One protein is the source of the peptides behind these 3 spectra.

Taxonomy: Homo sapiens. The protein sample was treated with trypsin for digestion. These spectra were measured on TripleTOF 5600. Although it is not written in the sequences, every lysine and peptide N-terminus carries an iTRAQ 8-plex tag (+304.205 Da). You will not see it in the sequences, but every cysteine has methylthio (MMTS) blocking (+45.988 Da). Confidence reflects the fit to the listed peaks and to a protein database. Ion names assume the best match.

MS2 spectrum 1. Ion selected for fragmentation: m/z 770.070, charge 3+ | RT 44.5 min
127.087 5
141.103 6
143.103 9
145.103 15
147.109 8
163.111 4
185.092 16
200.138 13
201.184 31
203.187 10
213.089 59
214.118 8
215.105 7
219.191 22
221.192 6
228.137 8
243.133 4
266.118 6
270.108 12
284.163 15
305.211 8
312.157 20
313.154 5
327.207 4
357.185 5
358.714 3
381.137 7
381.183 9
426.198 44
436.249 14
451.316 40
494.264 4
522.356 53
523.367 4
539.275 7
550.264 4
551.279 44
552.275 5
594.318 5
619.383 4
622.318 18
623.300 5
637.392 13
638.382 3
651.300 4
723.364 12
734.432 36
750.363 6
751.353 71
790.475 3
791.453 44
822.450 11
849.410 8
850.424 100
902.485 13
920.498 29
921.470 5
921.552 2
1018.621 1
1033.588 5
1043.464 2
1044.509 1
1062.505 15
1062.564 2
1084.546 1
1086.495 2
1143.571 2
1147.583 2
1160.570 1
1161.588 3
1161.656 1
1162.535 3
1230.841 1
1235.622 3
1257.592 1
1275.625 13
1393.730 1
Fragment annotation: 451.316 [y_1 +K] | 522.356 [y_2 +A] | 637.392 [y_3 +D] | 734.432 [y_4 +P] | 791.453 [y_5 +G] | 920.498 [y_6 +E] | 1033.588 [y_7 +I] | 436.249 [b_1 +M] | 551.279 [b_2 +D] | 622.318 [b_3 +A] | 751.353 [b_4 +E] | 850.424 [b_5 +V] | 1062.505 [b_7 +PD] | 1161.588 [b_8 +V] | 1275.625 [b_9 +N] | 358.714 [y_4-H2O++] | 902.485 [y_6-H2O] | 1044.509 [b_7-H2O] | 1143.571 [b_8-H2O] | 1257.592 [b_9-H2O] | 594.318 [a_3] | 723.364 [a_4] | 214.118 [int VN] | 243.133 [int IE] | 270.108 [int GPD] | 312.157 [int VPD] | 426.198 [int PDVN] | 305.211 [cleaved tag]
Best match: MDAEVPDVNIEGPDAK
Confidence: 0.99

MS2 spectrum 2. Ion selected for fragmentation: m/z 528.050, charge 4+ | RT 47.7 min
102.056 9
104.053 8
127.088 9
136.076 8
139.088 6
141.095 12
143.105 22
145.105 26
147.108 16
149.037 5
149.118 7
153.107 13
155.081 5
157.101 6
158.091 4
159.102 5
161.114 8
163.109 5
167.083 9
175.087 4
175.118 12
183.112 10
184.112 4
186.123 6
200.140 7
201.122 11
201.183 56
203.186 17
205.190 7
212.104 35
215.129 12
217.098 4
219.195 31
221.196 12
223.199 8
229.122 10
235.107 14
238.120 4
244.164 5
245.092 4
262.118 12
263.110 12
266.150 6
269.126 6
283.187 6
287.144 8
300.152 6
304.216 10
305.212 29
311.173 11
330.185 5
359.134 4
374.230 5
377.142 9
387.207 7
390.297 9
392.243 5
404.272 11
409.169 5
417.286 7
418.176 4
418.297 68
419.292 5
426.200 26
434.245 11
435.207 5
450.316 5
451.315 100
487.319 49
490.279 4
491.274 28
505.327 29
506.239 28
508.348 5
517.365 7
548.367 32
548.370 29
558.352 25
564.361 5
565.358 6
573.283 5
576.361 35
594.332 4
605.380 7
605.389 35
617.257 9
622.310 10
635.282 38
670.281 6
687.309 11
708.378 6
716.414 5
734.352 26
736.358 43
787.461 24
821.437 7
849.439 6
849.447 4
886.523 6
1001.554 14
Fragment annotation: 451.315 [y_1 +K] | 548.370 [y_2 +P] | 605.389 [y_3 +G] | 418.297 [b_1 +I] | 505.327 [b_2 +S] | 576.361 [b_3 +A] | 787.461 [b_5 +PN] | 886.523 [b_6 +V] | 1001.554 [b_7 +D] | 716.414 [y_4-H2O] | 487.319 [b_2-H2O] | 558.352 [b_3-H2O] | 390.297 [a_1] | 300.152 [int LEG] | 311.173 [int PNV] | 377.142 [int DFN] | 426.200 [int PNVD] | 687.309 [int PNVDFN] | 102.056 [imm E] | 305.212 [cleaved tag]
Best match: ISAPNVDFNLEGPK
Confidence: 0.99

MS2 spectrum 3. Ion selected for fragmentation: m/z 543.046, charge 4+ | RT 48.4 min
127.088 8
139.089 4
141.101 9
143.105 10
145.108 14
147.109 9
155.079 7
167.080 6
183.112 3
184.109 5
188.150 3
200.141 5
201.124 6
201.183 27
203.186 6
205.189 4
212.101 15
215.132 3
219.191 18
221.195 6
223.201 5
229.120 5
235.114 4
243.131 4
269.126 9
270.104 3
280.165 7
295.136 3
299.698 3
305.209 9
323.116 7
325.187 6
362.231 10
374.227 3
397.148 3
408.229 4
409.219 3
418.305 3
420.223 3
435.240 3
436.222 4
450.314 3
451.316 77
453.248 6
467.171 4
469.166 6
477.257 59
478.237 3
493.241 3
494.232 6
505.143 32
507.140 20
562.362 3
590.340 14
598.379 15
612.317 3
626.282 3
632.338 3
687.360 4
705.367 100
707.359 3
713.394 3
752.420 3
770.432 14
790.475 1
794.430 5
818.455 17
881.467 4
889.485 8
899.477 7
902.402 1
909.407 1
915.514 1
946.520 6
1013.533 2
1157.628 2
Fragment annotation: 451.316 [y_1 +K] | 598.379 [y_2 +F] | 299.698 [y_2++] | 770.432 [y_4 +GD] | 899.477 [y_5 +E] | 362.231 [b_1 +G] | 477.257 [b_2 +D] | 590.340 [b_3 +L] | 705.367 [b_4 +D] | 818.455 [b_5 +I] | 889.485 [b_6 +A] | 946.520 [b_7 +G] | 1157.628 [b_9 +PN] | 752.420 [y_4-H2O] | 881.467 [y_5-H2O] | 632.338 [y_9-NH3++] | 687.360 [b_4-H2O] | 155.079 [int GP] | 184.109 [int PN-CO] | 212.101 [int PN] | 243.131 [int LE] | 325.187 [int PNL] | 305.209 [cleaved tag]
Best match: GDLDIAGPNLEGDFK
Confidence: 0.99

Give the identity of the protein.
Neuroblast differentiation-associated protein AHNAK (AHNAK, Q09666).